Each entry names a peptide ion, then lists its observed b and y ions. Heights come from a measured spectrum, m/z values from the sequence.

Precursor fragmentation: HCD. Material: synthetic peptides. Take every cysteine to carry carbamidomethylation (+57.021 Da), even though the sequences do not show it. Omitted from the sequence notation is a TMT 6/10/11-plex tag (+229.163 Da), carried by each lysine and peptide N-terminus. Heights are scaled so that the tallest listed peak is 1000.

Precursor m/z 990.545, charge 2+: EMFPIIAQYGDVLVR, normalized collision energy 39
[175.119] 400 y1
[274.187] 50 y2
[359.213] 970 b1
[387.271] 80 y3
[486.340] 750 y4
[490.253] 1000 b2
[601.367] 30 y5
[637.322] 670 b3
[658.388] 60 y6
[734.374] 100 b4
[821.452] 60 y7
[847.459] 270 b5
[949.510] 50 y8
[960.543] 140 b6
[1020.547] 140 y9
[1031.580] 80 b7
[1133.631] 90 y10
[1159.638] 30 b8
[1246.715] 30 y11
[1343.768] 330 y12
[1490.837] 60 y13
[1494.750] 20 b11
[1621.877] 30 y14

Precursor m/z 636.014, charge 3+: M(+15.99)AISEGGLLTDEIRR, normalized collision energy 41
[166.114] 30 y2++
[175.119] 1000 y1
[222.656] 240 y3++
[287.177] 540 y4++
[331.220] 40 y2
[344.690] 90 y5++
[377.206] 110 b1
[395.214] 120 y6++
[444.304] 120 y3
[448.243] 150 b2
[451.756] 140 y7++
[508.298] 60 y8++
[536.809] 60 y9++
[561.327] 210 b3
[565.320] 290 y10++
[573.347] 250 y4
[629.841] 70 y11++
[648.359] 90 b4
[673.357] 160 y12++
[688.374] 80 y5
[729.899] 90 y13++
[765.418] 300 y14++
[777.401] 30 b5
[789.421] 190 y6
[891.444] 220 b7
[902.505] 80 y7
[1004.528] 50 b8
[1072.611] 10 y9
[1129.632] 40 y10
[1258.675] 10 y11
[1345.707] 40 y12

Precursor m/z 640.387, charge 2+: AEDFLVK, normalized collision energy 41
[301.207] 270 b1
[376.276] 650 y1
[430.250] 200 b2
[475.344] 320 y2
[545.277] 1000 b3
[588.428] 140 y3
[692.345] 430 b4
[735.497] 180 y4
[805.429] 320 b5
[850.524] 50 y5
[904.498] 110 b6
[979.566] 40 y6

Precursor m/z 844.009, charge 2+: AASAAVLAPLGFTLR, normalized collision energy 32
[175.119] 430 y1
[288.203] 70 y2
[301.207] 700 b1
[372.244] 580 b2
[389.251] 50 y3
[459.276] 480 b3
[530.314] 570 b4
[536.319] 30 y4
[593.341] 70 y5
[601.351] 860 b5
[700.419] 970 b6
[706.425] 20 y6
[803.477] 710 y7
[813.503] 830 b7
[874.515] 530 y8
[884.540] 1000 b8
[987.599] 560 y9
[1086.667] 310 y10
[1094.677] 50 b10
[1151.699] 30 b11
[1157.704] 330 y11
[1228.741] 210 y12
[1298.767] 30 b12
[1315.773] 330 y13
[1386.810] 310 y14

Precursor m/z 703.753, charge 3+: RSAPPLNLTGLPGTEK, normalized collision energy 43
[237.155] 20 b2++
[272.674] 20 b3++
[321.200] 240 b4++
[369.727] 350 b5++
[376.276] 320 y1
[380.724] 120 y5++
[386.271] 50 b1
[426.269] 210 b6++
[473.303] 30 b2
[483.290] 1000 b7++
[505.318] 140 y2
[539.832] 180 b8++
[544.340] 70 b3
[572.842] 30 y9++
[590.356] 70 b9++
[606.366] 110 y3
[618.867] 100 b10++
[641.393] 10 b4
[663.387] 250 y4
[738.446] 10 b5
[760.440] 450 y5
[851.530] 50 b6
[873.524] 10 y6
[930.546] 30 y7
[965.573] 130 b7
[1031.593] 10 y8
[1236.726] 30 b10

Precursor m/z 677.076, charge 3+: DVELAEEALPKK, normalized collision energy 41
[345.197] 710 b1
[376.276] 500 y1
[415.797] 660 y3++
[444.266] 290 b2
[472.339] 210 y4++
[507.857] 160 y5++
[572.379] 100 y6++
[573.308] 1000 b3
[636.900] 50 y7++
[686.392] 720 b4
[728.961] 70 y9++
[733.534] 110 y2
[757.429] 630 b5
[793.482] 40 y10++
[827.477] 40 b11++
[830.586] 990 y3
[843.016] 40 y11++
[886.472] 590 b6
[943.670] 140 y4
[1014.708] 90 y5
[1015.515] 580 b7
[1086.552] 520 b8
[1143.750] 60 y6
[1199.636] 180 b9
[1272.793] 50 y7
[1343.830] 60 y8
[1456.914] 10 y9